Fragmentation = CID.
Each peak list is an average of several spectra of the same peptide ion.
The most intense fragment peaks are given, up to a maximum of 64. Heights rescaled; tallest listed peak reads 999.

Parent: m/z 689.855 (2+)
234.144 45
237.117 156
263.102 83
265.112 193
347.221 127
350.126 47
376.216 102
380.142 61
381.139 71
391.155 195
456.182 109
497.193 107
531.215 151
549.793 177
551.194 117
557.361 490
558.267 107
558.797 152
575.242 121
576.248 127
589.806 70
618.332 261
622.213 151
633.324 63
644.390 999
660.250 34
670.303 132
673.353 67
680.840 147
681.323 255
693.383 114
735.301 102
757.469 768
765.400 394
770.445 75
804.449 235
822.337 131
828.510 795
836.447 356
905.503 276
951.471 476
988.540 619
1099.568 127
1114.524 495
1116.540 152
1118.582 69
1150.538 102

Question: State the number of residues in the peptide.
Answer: 12 residues in total.

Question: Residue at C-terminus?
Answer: K (lysine).

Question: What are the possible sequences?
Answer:
- FDQC(cam)AISPLSLK, probability 0.99

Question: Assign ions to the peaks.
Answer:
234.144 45 ?
237.117 156 ?
263.102 83 b_2
265.112 193 ?
347.221 127 y_3
350.126 47 ?
376.216 102 ?
380.142 61 ?
381.139 71 ?
391.155 195 b_3
456.182 109 ?
497.193 107 ?
531.215 151 ?
549.793 177 y_10-H2O 2+
551.194 117 b_4
557.361 490 y_5
558.267 107 ?
558.797 152 y_10 2+
575.242 121 ?
576.248 127 ?
589.806 70 ?
618.332 261 ?
622.213 151 b_5
633.324 63 ?
644.390 999 y_6
660.250 34 ?
670.303 132 ?
673.353 67 ?
680.840 147 parent-H2O 2+
681.323 255 parent-NH3 2+
693.383 114 ?
735.301 102 b_6
757.469 768 y_7
765.400 394 ?
770.445 75 ?
804.449 235 ?
822.337 131 b_7
828.510 795 y_8
836.447 356 ?
905.503 276 ?
951.471 476 ?
988.540 619 y_9
1099.568 127 y_10-NH3
1114.524 495 ?
1116.540 152 ?
1118.582 69 ?
1150.538 102 ?

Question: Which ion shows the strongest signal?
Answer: It is y_6 at m/z 644.390: the last 6 residues (SPLSLK), charge 1+.